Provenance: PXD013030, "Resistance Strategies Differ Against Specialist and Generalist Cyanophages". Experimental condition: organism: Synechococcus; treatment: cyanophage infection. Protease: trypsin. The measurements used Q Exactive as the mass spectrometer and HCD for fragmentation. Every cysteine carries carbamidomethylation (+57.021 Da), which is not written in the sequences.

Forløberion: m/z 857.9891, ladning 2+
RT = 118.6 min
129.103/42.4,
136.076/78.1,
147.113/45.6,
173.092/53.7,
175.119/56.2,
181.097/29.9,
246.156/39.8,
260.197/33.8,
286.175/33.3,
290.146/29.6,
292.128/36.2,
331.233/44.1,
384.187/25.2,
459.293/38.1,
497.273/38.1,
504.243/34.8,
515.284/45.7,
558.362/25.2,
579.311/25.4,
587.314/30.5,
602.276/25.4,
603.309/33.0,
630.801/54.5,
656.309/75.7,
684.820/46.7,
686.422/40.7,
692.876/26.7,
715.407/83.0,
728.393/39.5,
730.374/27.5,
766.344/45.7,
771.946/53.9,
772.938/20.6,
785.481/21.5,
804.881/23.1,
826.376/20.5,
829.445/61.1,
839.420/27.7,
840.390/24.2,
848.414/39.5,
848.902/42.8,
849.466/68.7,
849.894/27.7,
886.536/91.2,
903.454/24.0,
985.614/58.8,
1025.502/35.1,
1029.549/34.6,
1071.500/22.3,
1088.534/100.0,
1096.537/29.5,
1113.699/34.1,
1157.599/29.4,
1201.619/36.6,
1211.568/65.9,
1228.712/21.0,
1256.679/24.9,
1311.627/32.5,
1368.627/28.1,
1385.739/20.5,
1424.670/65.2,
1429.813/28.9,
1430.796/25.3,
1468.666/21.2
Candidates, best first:
1) TALSNDKVTVQVQALK: confident
Mods: none | Chemical formula: C74H131N21O25 | Intensity explained: 46% | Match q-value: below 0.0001 | Precursor neutral mass: 1713.964 Da
Assigned peaks: y1+ = 147.113, y2+ = 260.197, y3+ = 331.233, y4+ = 459.293, y5+ = 558.362, y6+ = 686.422, y7+ = 785.481, y8+ = 886.536, y9+ = 985.614, y10+ = 1113.699, y11+ = 1228.712, y13+ = 1429.813, y13++ = 715.407, y14++ = 771.946, b2+ = 173.092, b3+ = 286.175, b6+ = 602.276, b7+ = 730.374, b8+ = 829.445, b10+ = 1029.549, b10++ = 515.284, b11+ = 1157.599, b11++ = 579.311, b12+ = 1256.679, b13++ = 692.876, b14++ = 728.393, y1-H2O+ = 129.103, precursor-NH3++ = 849.466